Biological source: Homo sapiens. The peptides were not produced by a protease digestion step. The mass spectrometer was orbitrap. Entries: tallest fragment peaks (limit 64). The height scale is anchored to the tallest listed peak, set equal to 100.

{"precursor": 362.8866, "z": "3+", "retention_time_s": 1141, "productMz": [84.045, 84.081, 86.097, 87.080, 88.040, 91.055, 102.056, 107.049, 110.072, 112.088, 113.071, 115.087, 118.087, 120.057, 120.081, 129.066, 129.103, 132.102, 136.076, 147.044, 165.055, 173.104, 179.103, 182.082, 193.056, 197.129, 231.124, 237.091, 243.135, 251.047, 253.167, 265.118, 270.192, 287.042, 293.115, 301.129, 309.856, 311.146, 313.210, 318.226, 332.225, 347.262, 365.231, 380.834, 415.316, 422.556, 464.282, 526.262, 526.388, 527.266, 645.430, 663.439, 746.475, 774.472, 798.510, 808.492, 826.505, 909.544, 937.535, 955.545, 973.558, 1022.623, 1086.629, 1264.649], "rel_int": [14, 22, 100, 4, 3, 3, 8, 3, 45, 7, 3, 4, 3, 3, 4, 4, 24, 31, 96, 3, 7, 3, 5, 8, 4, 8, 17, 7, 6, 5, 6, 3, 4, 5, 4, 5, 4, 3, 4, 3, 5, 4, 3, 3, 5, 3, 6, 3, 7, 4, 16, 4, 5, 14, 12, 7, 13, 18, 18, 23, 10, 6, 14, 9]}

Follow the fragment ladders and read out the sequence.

Precursor m/z 362.8866, charge 3+, neutral mass 1085.638 Da.

The b series goes from the N-terminus, and its starting value is a proton (1.007):
b2 270.192: +269.185 = tentatively L/I + R, order unknown
b4 526.388: +256.196 = possibly K + K
b5 663.439: +137.051 = H
b6 826.505: +163.066 = Y
b7 955.545: +129.040 = E
Remainder from the last b ion to MH+ minus water: 113.09 = L/I

Result: [269.185][256.196]HYEL, incomplete where a mass is shown. L = Leu or Ile.

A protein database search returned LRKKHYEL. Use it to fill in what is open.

269.185: LR, 269.185 by calculation
256.196: KK, 256.190 by calculation
Its calculated mass is 1085.635 Da, and the precursor gives 1085.638.

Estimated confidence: confident, 99%
Fragment assignments: {"86.097": "immonium L/I", "136.076": "immonium Y", "110.072": "immonium H", "132.102": "y_1+", "955.545": "b_7+", "84.081": "immonium K-NH3", "937.535": "b_7-H2O+", "645.430": "b_5-H2O+", "84.045": "immonium E-H2O", "826.505": "b_6+", "798.510": "a_6+", "973.558": "y_7+", "102.056": "immonium E", "808.492": "b_6-H2O+", "526.388": "b_4+", "112.088": "immonium R-NH3", "253.167": "b_2-NH3+", "243.135": "y_2-H2O+", "332.225": "b_5++", "301.129": "HY internal", "270.192": "b_2+", "293.115": "YE internal", "663.439": "b_5+", "265.118": "YE-CO internal"}